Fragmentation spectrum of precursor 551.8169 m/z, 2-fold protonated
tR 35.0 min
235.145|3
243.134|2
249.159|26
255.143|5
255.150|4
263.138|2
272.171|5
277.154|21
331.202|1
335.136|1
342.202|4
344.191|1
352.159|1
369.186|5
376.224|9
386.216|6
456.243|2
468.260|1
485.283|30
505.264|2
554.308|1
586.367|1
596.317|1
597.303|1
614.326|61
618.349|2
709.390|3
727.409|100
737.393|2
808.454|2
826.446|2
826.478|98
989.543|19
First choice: IYVLEVNPR - 0.99
Modified residues: none
Monoisotopic mass: 1101.6182 Da
Precursor mass error: +0.9 ppm
Explained intensity: 95%
Source protein: Carbamoyl phosphate synthase large chain (carB, Q9A4D6)
Position in protein: 854-862
Taxon: Caulobacter vibrioides
Fragment matches:
272.17,y2
386.22,y3
485.28,y4
614.33,y5
727.41,y6
826.48,y7
989.54,y8
277.15,b2
376.22,b3
618.35,b5
255.14,y2-17
369.19,y3-17
468.26,y4-17
596.32,y5-18
597.30,y5-17
249.16,a2
235.15,internal YV-28
243.13,internal LE
263.14,internal YV
342.20,internal VLE
456.24,internal LEVN
505.26,internal YVLE

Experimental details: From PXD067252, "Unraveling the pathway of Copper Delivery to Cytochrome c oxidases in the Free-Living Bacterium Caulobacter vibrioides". Sample from Caulobacter vibrioides NA1000. Recorded for this sample: strain: NA1000; material: whole cells. Proteins were subjected to digestion with trypsin. Instrument used: timsTOF Pro.